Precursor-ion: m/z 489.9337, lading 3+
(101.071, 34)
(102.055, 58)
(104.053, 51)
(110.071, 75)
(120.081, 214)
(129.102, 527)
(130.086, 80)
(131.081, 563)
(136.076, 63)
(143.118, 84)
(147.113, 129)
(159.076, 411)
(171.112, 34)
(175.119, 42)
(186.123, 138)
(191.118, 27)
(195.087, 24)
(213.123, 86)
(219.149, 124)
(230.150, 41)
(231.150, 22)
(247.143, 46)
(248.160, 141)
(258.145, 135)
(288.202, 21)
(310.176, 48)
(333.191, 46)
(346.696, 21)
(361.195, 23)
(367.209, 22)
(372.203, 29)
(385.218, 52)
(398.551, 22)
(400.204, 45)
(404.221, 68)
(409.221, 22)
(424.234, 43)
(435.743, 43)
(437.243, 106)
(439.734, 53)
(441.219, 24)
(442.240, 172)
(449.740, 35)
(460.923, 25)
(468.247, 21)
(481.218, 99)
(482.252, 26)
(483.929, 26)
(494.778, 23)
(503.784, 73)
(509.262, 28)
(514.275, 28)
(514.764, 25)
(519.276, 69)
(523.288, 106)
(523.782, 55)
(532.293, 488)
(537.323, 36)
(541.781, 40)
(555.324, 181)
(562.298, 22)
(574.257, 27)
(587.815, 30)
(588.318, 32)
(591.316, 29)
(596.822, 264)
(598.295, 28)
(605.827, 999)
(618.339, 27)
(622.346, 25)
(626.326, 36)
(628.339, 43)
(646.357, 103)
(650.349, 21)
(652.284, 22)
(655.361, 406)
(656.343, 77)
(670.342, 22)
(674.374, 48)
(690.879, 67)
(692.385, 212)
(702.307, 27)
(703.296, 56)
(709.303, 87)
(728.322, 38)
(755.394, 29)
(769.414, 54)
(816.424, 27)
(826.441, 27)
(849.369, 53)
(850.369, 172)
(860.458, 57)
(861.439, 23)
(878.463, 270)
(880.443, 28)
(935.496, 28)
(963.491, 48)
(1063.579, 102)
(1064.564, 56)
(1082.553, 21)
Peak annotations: 147.113: y1+ +K, 248.160: y2+ +T, 385.218: y3+ +H, 442.240: y4+ +G, 555.324: y5+ +L, 692.385: y6+ +H, 346.696: y6++, 878.463: y7+ +W, 439.734: y7++, 503.784: y8++ +K, 1063.579: y9+ +G, 532.293: y9++, 605.827: y10++ +F, 404.221: y10+++, 655.361: y11++ +V, 437.243: y11+++, 690.879: y12++ +A, 460.923: y12+++, 159.076: b2+ +SA, 258.145: b3+ +V, 129.102: y1-H2O+, 130.086: y1-NH3+, 367.209: y3-H2O+, 424.234: y4-H2O+, 674.374: y6-H2O+, 860.458: y7-H2O+, 861.439: y7-NH3+, 494.778: y8-H2O++, 523.288: y9-H2O++, 523.782: y9-NH3++, 596.822: y10-H2O++, 646.357: y11-H2O++, 131.081: a2+, 230.150: a3+, 483.929: parent-H2O+++, 143.118: AV-CO internal, 171.112: AV internal, 186.123: GK internal, 195.087: GH internal, 219.149: VF-CO internal, 247.143: VF internal, 333.191: FGK internal, 372.203: GKW internal, 409.221: LGHT internal, 509.262: GKWH internal, 110.071: immonium H, 120.081: immonium F
Suggested sequence: SAVFGKWHLGHTK - secure
Modified residues: none; Error: +0.7 ppm; Intensity explained: 76%; From protein: Sulfatase (Amuc_1182, B2URC2); Position in protein: 131-143; Organism: Akkermansia muciniphila; Precursor neutral mass: 1466.779 Da; Residues the ladder does not order: none

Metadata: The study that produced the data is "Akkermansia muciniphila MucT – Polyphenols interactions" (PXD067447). The sample material stems from Akkermansia muciniphila ATCC BAA-835. Conditions of this sample: strain: MucT (ATCC BAA-835); material: cells; medium: basal medium; treatment: vehicle control; time: 21 h. Proteolysis was carried out with trypsin. The measurements used Orbitrap Exploris 480 as the mass spectrometer and HCD for fragmentation.